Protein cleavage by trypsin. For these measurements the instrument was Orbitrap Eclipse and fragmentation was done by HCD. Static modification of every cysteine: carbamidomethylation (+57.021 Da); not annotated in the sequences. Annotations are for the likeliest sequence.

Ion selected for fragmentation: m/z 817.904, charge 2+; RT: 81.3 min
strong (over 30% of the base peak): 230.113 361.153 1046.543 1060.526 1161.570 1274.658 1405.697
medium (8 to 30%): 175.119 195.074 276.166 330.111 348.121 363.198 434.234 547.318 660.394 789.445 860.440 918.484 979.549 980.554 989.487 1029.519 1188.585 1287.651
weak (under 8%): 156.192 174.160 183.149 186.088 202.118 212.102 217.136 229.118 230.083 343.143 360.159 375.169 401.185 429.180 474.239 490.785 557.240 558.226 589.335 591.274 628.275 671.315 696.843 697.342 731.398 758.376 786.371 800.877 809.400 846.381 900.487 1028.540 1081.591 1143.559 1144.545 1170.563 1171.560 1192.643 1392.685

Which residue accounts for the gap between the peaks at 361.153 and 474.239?
It works out to 113.086, which fits leucine or isoleucine (L/I) (residue mass 113.084).

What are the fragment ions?
175.119 -> y1 | 276.166 -> y2 | 363.198 -> y3 | 434.234 -> y4 | 547.318 -> y5 | 789.445 -> y7 | 918.484 -> y8 | 1046.543 -> y9 | 1161.570 -> y10 | 1274.658 -> y11 | 1405.697 -> y12 | 230.113 -> b2 | 361.153 -> b3 | 474.239 -> b4 | 1028.540 -> y9-H2O | 1029.519 -> y9-NH3 | 1143.559 -> y10-H2O | 1144.545 -> y10-NH3 | 758.376 -> y13-H2O²⁺ | 212.102 -> b2-H2O | 343.143 -> b3-H2O | 202.118 -> a2 | 229.118 -> internal LD | 360.159 -> internal MLD

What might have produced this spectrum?
TQMLDQEELLASTR (99%)
Further peaks fit a co-eluting peptide: EAM(+15.99)VQAEEAAAEITR (2+), giving 348.121 -> b3 | 731.398 -> y7 | 860.440 -> y8 | 989.487 -> y9 | 1060.526 -> y10 | 1188.585 -> y11 | 1287.651 -> y12